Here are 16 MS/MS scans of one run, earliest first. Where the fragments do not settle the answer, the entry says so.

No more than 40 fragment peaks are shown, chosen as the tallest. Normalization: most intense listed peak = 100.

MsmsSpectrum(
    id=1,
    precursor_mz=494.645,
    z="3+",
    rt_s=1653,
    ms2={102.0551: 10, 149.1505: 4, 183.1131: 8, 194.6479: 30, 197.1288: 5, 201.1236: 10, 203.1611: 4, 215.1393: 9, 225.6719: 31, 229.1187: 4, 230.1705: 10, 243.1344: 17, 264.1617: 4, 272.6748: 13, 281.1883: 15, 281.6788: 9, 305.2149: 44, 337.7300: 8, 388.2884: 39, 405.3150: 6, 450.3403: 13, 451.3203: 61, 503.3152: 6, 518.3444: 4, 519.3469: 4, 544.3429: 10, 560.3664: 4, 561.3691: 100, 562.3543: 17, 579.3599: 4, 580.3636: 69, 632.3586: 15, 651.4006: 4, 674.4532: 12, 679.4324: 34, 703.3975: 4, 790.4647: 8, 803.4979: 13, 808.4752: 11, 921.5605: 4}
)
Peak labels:
y1 +K[+304.2071]: 451.32
y2 +E: 580.36
y3 +V: 679.43
y4 +E: 808.48
y5 +L: 921.56
b2 +K[+304.2071]Q: 561.37
b2^2: 281.19
b3 +L: 674.45
b3^2: 337.73
b4 +E: 803.50
y2-H2O: 562.35
y2-H2O^2: 281.68
y4-H2O: 790.46
b2-NH3: 544.34
b2-NH3^2: 272.67
a1: 405.32
int. EV-CO: 201.12
int. LE-CO: 215.14
int. EV: 229.12
int. LE: 243.13
imm. E: 102.06
whole tag: 305.21
Suggested sequence: K[+304.2071]QLEVEK[+304.2071]
Match confidence: 0.75
Close rivals: [+304.2071]-KQLEVEK[+304.2071] (prob. 0.10)

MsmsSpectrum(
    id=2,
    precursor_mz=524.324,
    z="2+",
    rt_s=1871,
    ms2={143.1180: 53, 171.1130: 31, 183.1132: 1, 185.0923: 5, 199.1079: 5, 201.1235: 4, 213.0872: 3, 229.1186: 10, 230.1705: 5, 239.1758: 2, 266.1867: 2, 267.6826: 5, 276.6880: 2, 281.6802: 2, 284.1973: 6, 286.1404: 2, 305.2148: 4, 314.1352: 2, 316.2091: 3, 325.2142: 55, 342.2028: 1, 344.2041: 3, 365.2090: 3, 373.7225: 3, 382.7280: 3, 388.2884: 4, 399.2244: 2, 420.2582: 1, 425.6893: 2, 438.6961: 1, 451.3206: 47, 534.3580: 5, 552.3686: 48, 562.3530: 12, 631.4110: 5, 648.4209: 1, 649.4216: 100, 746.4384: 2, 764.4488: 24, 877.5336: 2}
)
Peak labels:
y1 +K[+304.2071]: 451.32
y2 +T: 552.37
y3 +P: 649.42
y4 +D: 764.45
y4^2: 382.73
y5 +I: 877.53
b2 +GI: 171.11
b3 +I: 284.20
b4 +D: 399.22
y2-H2O: 534.36
y3-H2O: 631.41
y4-H2O: 746.44
y4-H2O^2: 373.72
b3-H2O: 266.19
a2: 143.12
int. DP-CO: 185.09
int. PT: 199.11
int. ID-CO: 201.12
int. DP: 213.09
int. ID: 229.12
int. DPT: 314.14
int. IID: 342.20
whole tag: 305.21
Suggested sequence: GIIDPTK[+304.2071]
Match confidence: 0.98

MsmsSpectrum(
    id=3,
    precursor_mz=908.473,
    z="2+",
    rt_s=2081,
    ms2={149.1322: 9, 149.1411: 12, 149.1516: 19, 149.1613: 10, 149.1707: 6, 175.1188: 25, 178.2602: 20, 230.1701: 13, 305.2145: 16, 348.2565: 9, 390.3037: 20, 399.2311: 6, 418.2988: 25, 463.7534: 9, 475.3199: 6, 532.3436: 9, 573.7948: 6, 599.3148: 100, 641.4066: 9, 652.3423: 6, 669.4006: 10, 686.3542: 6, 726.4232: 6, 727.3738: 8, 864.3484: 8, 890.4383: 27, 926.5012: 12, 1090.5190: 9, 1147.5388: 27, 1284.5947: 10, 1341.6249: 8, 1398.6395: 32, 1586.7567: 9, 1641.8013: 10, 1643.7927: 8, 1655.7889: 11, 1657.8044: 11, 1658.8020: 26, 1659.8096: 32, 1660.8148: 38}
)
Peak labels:
y1 +R: 175.12
y3 +LE[-18.0106]: 399.23
y5 +EA: 599.31
y7 +GA: 727.37
y8 +Y: 890.44
y10 +AE: 1090.52
y11 +G: 1147.54
y12 +H: 1284.59
y13 +G: 1341.62
y14 +G: 1398.64
b1 +[+304.2071]-I: 418.30
b2 +G: 475.32
b3 +G: 532.34
b4 +H: 669.40
b5 +G: 726.42
b7 +AE: 926.50
b7^2: 463.75
b9^2 +YG: 573.79
y6-H2O: 652.34
a1: 390.30
a4: 641.41
whole tag: 305.21
Suggested sequence: [+304.2071]-IGGHGAEYGAEALE[-18.0106]R
Match confidence: 0.65
Close rivals: [+304.2071]-IGGHGAEYGAE[-18.0106]ALER (prob. 0.20)

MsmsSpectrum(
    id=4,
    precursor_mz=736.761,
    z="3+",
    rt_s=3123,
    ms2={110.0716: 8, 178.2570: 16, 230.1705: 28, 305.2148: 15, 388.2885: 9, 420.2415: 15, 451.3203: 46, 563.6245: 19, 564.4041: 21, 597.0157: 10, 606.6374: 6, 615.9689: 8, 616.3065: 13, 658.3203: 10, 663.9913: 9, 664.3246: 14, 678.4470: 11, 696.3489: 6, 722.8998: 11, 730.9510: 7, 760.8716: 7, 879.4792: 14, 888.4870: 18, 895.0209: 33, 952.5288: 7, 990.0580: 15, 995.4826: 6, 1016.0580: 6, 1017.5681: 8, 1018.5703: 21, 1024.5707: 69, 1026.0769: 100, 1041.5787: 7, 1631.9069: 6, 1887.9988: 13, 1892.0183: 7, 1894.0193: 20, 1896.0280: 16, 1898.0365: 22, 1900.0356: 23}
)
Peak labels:
y1 +K[+304.2071]: 451.32
y7^2: 730.95
y10^2 +AQE: 895.02
y10^3: 597.02
b1 +[+304.2071]-D: 420.24
b7^2: 722.90
b10^2 +LAE: 879.48
whole tag: 305.21
Suggested sequence: [+304.2071]-DAQEK[+304.2071]LELAEK[+304.2071] and a sodium ion in place of a proton (+21.982 Da), position not fixed by the fragments
Match confidence: 0.40

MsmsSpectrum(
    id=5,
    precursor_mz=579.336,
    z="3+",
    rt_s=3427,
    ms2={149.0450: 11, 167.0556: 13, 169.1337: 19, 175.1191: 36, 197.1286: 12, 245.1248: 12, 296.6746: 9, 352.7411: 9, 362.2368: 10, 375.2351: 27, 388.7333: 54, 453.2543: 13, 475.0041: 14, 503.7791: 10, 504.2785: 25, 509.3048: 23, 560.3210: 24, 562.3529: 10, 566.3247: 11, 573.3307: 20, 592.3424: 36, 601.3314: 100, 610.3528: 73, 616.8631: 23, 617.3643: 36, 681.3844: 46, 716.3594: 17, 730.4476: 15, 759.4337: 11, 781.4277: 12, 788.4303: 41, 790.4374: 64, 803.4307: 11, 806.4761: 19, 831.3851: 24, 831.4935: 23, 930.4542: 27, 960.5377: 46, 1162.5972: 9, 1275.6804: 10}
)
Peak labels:
y1 +R: 175.12
y3 +IS: 375.24
y4 +E: 504.28
y5 +L: 617.36
y6 +L: 730.45
y7 +T: 831.49
y8 +E: 960.54
y10 +SD: 1162.60
y11 +L: 1275.68
b4^2: 388.73
b5^2 +E: 453.25
b6^2 +T: 503.78
b7^2 +L: 560.32
b8^2 +L: 616.86
b9^2 +E: 681.38
y2-NH3: 245.12
b4-NH3: 759.43
parent-H2O^3: 573.33
Suggested sequence: [+304.2071]-RLSDETLLEISR
Match confidence: 0.99

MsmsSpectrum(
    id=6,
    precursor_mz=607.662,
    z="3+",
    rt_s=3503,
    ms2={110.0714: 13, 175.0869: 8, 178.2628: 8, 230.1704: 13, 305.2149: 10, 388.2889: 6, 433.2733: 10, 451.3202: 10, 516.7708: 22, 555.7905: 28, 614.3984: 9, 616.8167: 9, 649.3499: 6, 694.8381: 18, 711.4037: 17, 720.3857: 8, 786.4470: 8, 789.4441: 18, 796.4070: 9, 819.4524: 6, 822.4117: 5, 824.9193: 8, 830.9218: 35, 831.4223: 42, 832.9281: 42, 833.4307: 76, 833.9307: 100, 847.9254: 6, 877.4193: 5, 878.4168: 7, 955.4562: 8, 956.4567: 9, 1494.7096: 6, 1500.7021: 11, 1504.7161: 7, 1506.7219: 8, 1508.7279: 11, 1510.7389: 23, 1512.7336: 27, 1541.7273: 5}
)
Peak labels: -
Suggested sequence: no confident match

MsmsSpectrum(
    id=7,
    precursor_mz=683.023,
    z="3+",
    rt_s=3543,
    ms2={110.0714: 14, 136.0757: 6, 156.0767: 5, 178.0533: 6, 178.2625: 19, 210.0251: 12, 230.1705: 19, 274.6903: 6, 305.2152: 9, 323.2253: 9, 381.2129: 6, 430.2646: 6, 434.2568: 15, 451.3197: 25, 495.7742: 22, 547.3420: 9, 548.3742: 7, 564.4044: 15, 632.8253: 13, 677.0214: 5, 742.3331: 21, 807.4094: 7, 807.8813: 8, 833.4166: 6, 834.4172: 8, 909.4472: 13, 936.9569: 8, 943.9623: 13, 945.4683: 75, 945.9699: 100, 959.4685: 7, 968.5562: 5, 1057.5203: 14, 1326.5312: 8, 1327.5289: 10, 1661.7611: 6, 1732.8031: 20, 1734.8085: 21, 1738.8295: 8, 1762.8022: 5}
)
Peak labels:
y1 +K[+304.2071]: 451.32
y2 +I: 564.40
y6: 968.56
y11^2: 807.41
b1 +[+304.2071]-E: 434.26
b2 +I: 547.34
parent-H2O^3: 677.02
imm. Y: 136.08
whole tag: 305.22
Suggested sequence: [+304.2071]-EIYTMDSTTDIK[+304.2071] and a sodium ion in place of a proton (+21.982 Da), position not fixed by the fragments
Match confidence: 0.40

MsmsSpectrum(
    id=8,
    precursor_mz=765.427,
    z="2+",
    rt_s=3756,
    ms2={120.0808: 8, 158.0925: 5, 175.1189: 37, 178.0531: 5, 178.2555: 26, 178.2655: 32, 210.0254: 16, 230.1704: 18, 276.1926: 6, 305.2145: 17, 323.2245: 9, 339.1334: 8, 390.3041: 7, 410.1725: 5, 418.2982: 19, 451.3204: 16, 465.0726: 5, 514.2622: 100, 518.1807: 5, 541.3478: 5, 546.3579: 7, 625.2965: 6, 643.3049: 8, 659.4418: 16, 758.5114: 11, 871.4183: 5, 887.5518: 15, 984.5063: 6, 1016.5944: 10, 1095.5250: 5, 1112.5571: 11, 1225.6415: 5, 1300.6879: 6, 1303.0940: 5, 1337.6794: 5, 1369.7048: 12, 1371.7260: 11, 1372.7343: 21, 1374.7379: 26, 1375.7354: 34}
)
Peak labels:
y1 +R: 175.12
y4 +ELD[-18.0106]: 514.26
y5 +E: 643.30
y7 +VE: 871.42
y8 +L: 984.51
y9 +Q: 1112.56
b1 +[+304.2071]-I: 418.30
b2 +Q: 546.36
b3 +L: 659.44
b4 +V: 758.51
b5 +E: 887.55
b6 +E: 1016.59
y1-NH3: 158.09
y5-H2O: 625.30
y9-NH3: 1095.53
a1: 390.30
whole tag: 305.21
Suggested sequence: [+304.2071]-IQLVEEELD[-18.0106]R
Match confidence: 0.60
Close rivals: [+304.2071]-IQLVEEE[-18.0106]LDR (prob. 0.30)

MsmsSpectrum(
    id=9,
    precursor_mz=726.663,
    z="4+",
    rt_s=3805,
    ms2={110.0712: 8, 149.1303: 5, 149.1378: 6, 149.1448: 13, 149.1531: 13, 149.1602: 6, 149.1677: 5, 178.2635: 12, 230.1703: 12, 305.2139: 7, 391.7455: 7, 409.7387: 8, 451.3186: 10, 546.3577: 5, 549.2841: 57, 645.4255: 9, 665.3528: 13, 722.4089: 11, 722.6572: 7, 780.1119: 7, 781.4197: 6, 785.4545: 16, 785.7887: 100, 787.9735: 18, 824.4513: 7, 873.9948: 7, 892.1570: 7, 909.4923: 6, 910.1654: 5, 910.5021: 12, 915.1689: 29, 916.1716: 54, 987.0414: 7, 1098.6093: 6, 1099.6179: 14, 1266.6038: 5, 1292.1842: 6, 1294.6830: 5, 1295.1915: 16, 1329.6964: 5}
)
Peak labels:
y1 +K[+304.2071]: 451.32
y8^2: 787.97
y10^2 +GD: 873.99
y12^2 +PE: 987.04
y15^3 +LRL: 785.79
b2 +[+304.2071]-ED: 549.28
b4^2 +LR: 409.74
b9: 1329.70
b9^2: 665.35
b14^2: 1098.61
parent-NH3^4: 722.41
whole tag: 305.21
parent-NH3^4+i: 722.66
Suggested sequence: [+304.2071]-EDLRLPEGDLGK[+304.2071]EIEQK[+304.2071] plus a sodium ion in place of a proton (+21.982 Da), site not determined
Match confidence: 0.40

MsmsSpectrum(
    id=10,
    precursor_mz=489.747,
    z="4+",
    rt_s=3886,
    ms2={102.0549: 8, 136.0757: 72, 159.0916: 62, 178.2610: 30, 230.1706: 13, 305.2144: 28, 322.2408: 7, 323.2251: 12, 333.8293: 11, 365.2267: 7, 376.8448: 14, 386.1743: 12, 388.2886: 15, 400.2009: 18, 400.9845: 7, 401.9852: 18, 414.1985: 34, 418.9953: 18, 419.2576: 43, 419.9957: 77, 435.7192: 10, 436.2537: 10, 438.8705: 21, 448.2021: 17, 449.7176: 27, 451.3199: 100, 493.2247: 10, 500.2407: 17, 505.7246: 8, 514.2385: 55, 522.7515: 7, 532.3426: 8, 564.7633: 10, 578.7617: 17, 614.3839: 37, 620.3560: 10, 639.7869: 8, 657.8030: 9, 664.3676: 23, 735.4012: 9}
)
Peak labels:
y1 +K[+304.2071]: 451.32
y2 +Y: 614.38
b1 +[+304.2071]-N: 419.26
b2 +L: 532.34
y7-H2O^2: 639.79
imm. E: 102.05
imm. Y: 136.08
imm. W: 159.09
whole tag: 305.21
Suggested sequence: [+304.2071]-NLQEAEEWYK[+304.2071] with a calcium ion in place of two protons (+37.947 Da) (unlocalised)
Match confidence: 0.40

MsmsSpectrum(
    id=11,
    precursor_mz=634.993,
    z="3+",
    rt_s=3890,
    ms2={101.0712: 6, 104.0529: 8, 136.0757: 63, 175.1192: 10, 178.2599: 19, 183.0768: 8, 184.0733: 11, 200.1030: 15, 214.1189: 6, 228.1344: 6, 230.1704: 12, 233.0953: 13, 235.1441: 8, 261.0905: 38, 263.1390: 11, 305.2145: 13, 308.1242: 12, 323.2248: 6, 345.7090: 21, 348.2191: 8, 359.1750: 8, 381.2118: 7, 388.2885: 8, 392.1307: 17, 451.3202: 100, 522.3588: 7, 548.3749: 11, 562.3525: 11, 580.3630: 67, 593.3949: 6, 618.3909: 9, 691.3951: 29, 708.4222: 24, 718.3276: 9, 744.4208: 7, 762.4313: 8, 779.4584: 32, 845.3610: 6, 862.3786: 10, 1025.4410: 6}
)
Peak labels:
y1 +K[+304.2071]: 451.32
y2 +E: 580.36
y3 +Q: 708.42
y4 +A: 779.46
b2 +ME: 261.09
b3 +M: 392.13
b6 +INV: 718.33
b8 +SG: 862.38
b9 +Y: 1025.44
y2-H2O: 562.35
y3-NH3: 691.40
y3-H2O^2: 345.71
y4-NH3: 762.43
b8-NH3: 845.36
a2: 233.10
int. AQ: 200.10
int. NV: 214.12
int. IN: 228.13
int. YV-CO: 235.14
int. YV: 263.14
int. SGY: 308.12
int. MIN: 359.18
imm. Q: 101.07
imm. M: 104.05
imm. Y: 136.08
whole tag: 305.21
Suggested sequence: MEMINVSGYVAQEK[+304.2071]
Match confidence: 0.99

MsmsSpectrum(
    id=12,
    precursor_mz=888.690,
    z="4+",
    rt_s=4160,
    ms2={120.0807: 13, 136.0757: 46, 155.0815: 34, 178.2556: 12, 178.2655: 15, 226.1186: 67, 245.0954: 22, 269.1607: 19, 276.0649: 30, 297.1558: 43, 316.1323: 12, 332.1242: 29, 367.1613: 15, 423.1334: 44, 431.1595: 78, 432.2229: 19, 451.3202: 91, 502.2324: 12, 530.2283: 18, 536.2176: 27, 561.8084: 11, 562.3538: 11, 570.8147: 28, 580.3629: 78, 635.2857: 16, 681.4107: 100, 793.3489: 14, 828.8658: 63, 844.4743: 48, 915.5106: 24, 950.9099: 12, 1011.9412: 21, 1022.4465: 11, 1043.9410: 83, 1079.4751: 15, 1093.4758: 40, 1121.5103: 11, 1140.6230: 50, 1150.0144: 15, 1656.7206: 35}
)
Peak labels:
y1 +K[+304.2071]: 451.32
y2 +E: 580.36
y3 +T: 681.41
y4 +Y: 844.47
y5 +A: 915.51
y8 +PGA: 1140.62
y8^2: 570.81
b2 +DC[+57.0215]: 276.06
b3 +F: 423.13
b4 +I: 536.22
b5 +V: 635.29
b14^2: 793.35
b15 +A: 1656.72
b15^2: 828.87
b17^2 +PM[+15.9949]: 950.91
b19^2 +AD: 1043.94
b20^2 +V: 1093.48
b21^2 +I: 1150.01
y2-H2O: 562.35
y8-H2O^2: 561.81
int. PG: 155.08
int. GAP: 226.12
int. PM[+15.9949]: 245.10
int. PGAA: 297.16
int. APM[+15.9949]: 316.13
int. PM[+15.9949]AD: 431.16
int. PM[+15.9949]ADV: 530.23
imm. F: 120.08
imm. Y: 136.08
Suggested sequence: DC[+57.0215]FIVYQGHHGDVGAPM[+15.9949]ADVILPGAAYTEK[+304.2071]
Match confidence: 0.85
Close rivals: DC[+57.0215]FIVYQGHHGDVGAP[+15.9949]MADVILPGAAYTEK[+304.2071] (prob. 0.15)

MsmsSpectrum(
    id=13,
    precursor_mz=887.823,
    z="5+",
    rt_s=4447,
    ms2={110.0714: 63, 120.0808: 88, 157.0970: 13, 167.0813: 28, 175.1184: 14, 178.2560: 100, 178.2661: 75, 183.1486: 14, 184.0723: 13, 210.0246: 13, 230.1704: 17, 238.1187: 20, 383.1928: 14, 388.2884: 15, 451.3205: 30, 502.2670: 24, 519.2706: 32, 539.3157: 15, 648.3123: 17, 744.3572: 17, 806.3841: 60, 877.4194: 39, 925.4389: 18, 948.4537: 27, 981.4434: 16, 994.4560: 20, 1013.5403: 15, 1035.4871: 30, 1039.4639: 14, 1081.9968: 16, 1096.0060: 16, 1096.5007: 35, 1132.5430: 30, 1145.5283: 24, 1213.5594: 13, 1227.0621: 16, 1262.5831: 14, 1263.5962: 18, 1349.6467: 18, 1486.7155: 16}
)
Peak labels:
y1 +R: 175.12
y4 +ALC[+57.0215]: 519.27
y5 +E: 648.31
y7 +GT: 806.38
y8 +A: 877.42
y9 +A: 948.45
y10 +S: 1035.49
y11 +P: 1132.54
b8: 981.44
b12: 1349.65
b13 +H: 1486.72
b18^2: 1039.46
b19^2 +L: 1096.01
b20^2 +V: 1145.53
b21^2 +Y: 1227.06
b22^2 +A: 1262.58
b24^3 +HL: 925.44
b4-H2O: 383.19
imm. H: 110.07
imm. F: 120.08
b19^2+i: 1096.50
Suggested sequence: VTEAC[+57.0215]TYRPSALHSTENC[+57.0215]LVYAHLPLDGFPSAAGTEALC[+57.0215]R
Match confidence: 0.90

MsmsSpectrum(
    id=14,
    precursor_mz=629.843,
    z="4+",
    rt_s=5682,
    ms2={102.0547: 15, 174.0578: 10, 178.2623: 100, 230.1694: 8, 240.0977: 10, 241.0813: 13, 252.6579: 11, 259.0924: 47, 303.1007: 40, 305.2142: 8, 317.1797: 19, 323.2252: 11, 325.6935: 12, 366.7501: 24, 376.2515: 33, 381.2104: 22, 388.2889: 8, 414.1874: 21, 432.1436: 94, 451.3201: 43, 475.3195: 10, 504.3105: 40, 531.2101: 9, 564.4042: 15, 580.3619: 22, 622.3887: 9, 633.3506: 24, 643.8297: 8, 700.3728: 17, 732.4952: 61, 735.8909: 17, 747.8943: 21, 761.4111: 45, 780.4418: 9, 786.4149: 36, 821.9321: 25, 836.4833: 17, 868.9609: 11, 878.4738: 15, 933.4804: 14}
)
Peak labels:
y1 +K[+304.2071]: 451.32
y2 +E: 580.36
y4 +EA: 780.44
y8^2: 643.83
y9^2 +L: 700.37
y10^2 +A: 735.89
y11^2 +T: 786.41
y12^2 +A: 821.93
y13^2 +L: 878.47
b1 +[+304.2071]-A: 376.25
b2 +Q: 504.31
b3 +E: 633.35
b4 +Q: 761.41
imm. E: 102.05
whole tag: 305.21
Suggested sequence: [+304.2071]-AQEQLATALQNLEEAEK[+304.2071] with a sodium ion in place of a proton (+21.982 Da) (unlocalised)
Match confidence: 0.90

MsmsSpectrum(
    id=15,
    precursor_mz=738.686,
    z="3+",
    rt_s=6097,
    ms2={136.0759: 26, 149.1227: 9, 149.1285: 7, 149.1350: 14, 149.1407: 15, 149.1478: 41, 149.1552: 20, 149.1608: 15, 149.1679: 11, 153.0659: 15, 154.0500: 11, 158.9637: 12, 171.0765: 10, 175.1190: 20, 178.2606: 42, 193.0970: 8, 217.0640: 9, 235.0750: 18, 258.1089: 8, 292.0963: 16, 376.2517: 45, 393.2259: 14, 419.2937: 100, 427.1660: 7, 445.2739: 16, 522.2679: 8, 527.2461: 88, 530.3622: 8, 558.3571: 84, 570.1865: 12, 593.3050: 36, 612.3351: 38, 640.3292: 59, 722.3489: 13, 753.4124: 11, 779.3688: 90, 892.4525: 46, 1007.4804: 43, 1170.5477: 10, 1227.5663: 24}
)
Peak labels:
y1 +R: 175.12
y3 +FA: 393.23
y4 +E: 522.27
y5 +A: 593.31
y6 +E: 722.35
y7 +G: 779.37
y8 +L: 892.45
y9 +D: 1007.48
y10 +Y: 1170.55
y11 +G: 1227.57
b1 +[+304.2071]-A: 376.25
b2 +C[+47.9847]: 527.25
b3 +L: 640.33
b4 +I: 753.41
a3: 612.34
int. SM[+15.9949]-H2O: 217.06
int. SM[+15.9949]: 235.08
int. GEA: 258.11
int. SM[+15.9949]G: 292.10
imm. Y: 136.08
Suggested sequence: [+304.2071]-AC[+47.9847]LISM[+15.9949]GYDLGEAEFAR
Match confidence: 0.90

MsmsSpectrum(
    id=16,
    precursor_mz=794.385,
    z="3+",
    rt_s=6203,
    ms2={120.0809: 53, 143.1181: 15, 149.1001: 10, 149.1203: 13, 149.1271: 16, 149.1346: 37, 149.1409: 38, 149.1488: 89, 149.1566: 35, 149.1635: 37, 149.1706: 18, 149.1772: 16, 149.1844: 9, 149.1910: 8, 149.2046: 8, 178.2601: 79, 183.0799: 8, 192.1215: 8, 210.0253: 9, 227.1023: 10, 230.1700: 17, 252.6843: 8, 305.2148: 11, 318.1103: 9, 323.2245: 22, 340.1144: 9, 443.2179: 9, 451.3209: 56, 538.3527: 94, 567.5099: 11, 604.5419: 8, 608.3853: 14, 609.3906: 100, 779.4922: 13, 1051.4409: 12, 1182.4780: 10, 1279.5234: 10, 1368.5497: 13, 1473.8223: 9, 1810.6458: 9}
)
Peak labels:
y1 +K[+304.2071]: 451.32
y2 +S: 538.35
y3 +A: 609.39
y5 +GI: 779.49
b10: 1051.44
b11 +M: 1182.48
b13 +AD: 1368.55
a2: 143.12
int. EGM: 318.11
imm. F: 120.08
whole tag: 305.21
Suggested sequence: LGMTDAFEEGMADFSGIASK[+304.2071]
Match confidence: 0.90

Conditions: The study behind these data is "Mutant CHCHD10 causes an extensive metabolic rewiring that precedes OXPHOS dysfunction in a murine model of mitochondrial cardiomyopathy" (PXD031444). The sample was sourced from Mus musculus. Conditions of this sample: material: heart. The protein sample was treated with trypsin for digestion. Spectra from Orbitrap Fusion Lumos, fragmentation method HCD.